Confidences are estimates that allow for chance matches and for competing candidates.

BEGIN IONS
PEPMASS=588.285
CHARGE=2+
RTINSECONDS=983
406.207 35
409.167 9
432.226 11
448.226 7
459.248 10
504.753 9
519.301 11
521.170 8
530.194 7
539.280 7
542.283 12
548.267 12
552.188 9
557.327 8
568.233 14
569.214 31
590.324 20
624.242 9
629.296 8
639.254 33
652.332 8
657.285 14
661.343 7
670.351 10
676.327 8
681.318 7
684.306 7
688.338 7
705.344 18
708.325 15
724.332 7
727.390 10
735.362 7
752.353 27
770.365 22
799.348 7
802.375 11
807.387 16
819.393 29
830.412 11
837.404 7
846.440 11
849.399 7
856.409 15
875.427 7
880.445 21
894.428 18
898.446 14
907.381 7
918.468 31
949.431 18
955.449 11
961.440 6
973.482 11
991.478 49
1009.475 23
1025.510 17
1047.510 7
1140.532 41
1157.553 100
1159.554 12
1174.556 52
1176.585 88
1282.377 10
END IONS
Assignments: y3+ at 406.207; y4+ at 519.301; y5+ at 590.324; y6+ at 705.344; y7+ at 819.393; y8+ at 918.468; y9+ at 1047.510; b6+ at 657.285; b7+ at 770.365; b8+ at 898.446; y6-NH3+ at 688.338; y7-NH3+ at 802.375; b5-H2O+ at 568.233; b5-NH3+ at 569.214; b6-H2O+ at 639.254; b7-H2O+ at 752.353; b8-H2O+ at 880.445; b9-NH3+ at 1009.475; b9-H2O++ at 504.753
Ranked matches: {"QEVNDAIKQM": 0.99}
Mods: none
Cleavages seen: 8 of 9
Protein match: Phospholipid-transporting ATPase ABCA1 (ABCA1, O95477)
Position in protein: 1549-1558

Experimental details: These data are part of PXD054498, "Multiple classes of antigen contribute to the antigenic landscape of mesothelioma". Organism(s): Homo sapiens. Sample details: material: pleural effusion cells; clinical group: epithelioid malignant pleural mesothelioma; extract: HLA class I peptides (W6/32 immunoprecipitation). Data were acquired on peptides that had not been treated with a protease. Measurements were performed with Bruker Daltonics timsTOF series as the instrument.